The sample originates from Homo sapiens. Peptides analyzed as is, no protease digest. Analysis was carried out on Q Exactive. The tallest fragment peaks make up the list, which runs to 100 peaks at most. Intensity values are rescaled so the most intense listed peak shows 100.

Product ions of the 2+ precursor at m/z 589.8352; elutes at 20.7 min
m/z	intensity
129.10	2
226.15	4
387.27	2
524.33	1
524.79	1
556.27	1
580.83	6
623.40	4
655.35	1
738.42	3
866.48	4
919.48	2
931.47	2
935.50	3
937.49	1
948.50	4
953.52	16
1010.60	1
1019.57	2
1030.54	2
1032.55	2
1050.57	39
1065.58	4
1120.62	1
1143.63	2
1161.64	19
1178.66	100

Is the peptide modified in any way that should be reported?
No, none.

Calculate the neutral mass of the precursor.
Result 1177.656 Da; calc: (m/z − 1.00728) × 2.

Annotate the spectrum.
387.27 -> y3 +RVL, 524.33 -> y4 +H, 623.40 -> y5 +V, 738.42 -> y6 +D, 866.48 -> y7 +Q, 953.52 -> y8 +S, 1050.57 -> y9 +P, 226.15 -> b2 +KP, 556.27 -> b5 +SQD, 948.50 -> b8 +VHR, 935.50 -> y8-H2O, 1032.55 -> y9-H2O, 931.47 -> b8-NH3, 1030.54 -> b9-NH3, 580.83 -> precursor-H2O++, 1178.66 -> precursor

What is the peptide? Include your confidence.
KPSQDVHRVL
Match probability: 0.99

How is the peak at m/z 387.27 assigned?
mz=387.27; ion=y3; description=the last 3 residues (RVL), charge 1+

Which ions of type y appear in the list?
y3, y4, y5, y6, y7, y8 and y9.

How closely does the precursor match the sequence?
Since the calculated m/z is 589.8357, the error works out to -0.8 ppm.